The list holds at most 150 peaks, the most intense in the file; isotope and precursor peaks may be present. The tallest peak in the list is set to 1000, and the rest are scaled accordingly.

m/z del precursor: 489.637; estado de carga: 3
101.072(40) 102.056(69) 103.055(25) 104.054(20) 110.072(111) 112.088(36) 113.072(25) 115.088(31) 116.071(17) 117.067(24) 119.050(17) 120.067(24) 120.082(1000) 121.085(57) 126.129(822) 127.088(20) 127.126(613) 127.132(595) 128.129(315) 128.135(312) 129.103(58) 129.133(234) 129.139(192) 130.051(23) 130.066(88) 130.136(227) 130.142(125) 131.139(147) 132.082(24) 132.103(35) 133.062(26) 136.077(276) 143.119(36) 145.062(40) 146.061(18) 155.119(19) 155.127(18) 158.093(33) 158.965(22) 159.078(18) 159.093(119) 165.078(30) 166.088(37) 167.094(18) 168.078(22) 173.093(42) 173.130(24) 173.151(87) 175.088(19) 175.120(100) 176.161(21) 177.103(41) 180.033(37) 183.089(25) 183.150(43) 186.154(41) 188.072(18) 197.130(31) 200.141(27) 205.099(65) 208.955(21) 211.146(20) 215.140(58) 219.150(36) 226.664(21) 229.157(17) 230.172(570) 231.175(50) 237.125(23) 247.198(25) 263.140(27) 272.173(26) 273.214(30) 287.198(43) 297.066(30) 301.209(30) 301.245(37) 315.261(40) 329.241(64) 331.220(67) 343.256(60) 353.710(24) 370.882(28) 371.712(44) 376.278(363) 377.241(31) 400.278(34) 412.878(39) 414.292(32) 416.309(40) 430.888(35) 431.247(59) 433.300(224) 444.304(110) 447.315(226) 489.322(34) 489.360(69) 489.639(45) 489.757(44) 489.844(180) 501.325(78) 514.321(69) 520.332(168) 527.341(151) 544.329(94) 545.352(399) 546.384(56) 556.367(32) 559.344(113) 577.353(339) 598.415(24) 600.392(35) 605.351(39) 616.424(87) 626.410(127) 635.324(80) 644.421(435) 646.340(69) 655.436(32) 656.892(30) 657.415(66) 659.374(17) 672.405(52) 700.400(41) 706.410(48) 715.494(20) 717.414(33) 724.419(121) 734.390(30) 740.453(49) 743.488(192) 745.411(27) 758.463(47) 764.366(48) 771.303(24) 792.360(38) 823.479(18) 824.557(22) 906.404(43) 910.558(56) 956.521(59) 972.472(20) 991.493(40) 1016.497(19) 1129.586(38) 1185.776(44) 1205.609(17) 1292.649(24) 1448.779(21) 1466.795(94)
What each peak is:
- 376.278: y1
- 433.300: y2
- 520.332: y3
- 577.353: y4
- 724.419: y5
- 331.220: b1
- 444.304: b2
- 545.352: b3
- 644.421: b4
- 743.488: b5
- 559.344: y4-H2O
- 706.410: y5-H2O
- 353.710: y5-H2O(2+)
- 527.341: b3-H2O
- 626.410: b4-H2O
- 416.309: a2
- 616.424: a4
- 715.494: a5
- 489.639: p(3+)
- 117.067: int. GS-CO
- 145.062: int. GS
- 177.103: int. FG-CO
- 197.130: int. LT-H2O
- 205.099: int. FG
- 215.140: int. LT
- 120.082: imm. F
- 230.172: tag ion
- 126.129: reporter
- 127.126: reporter
- 127.132: reporter
- 128.129: reporter
- 128.135: reporter
- 129.133: reporter
- 129.139: reporter
- 130.136: reporter
- 130.142: reporter
- 131.139: reporter
- 121.085: imm. F isotope
- 231.175: tag ion isotope
Peptide: (tmt)-TLTVVFGSGK(tmt) [99%]
Mods: a TMT 6/10/11-plex tag on the N-terminus and a TMT 6/10/11-plex tag on K10 | Molecular formula: C62[13C]8H117N13[15N]2O18 | Bonds covered: 9 of 9 | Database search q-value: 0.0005 | Protein match: Uncharacterized protein (H16_A2791, Q0K801) | Protein's organism: Cupriavidus necator | Neutral mass: 1465.889 Da

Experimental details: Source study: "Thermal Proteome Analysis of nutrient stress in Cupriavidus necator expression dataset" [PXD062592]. The sample was taken from Cupriavidus necator H16. The sample: strain: H16; material: cells. Cleavage enzyme: trypsin. Measured on Q Exactive. Multiply charged fragments may be listed at their singly charged m/z, since the data were charge-deconvoluted.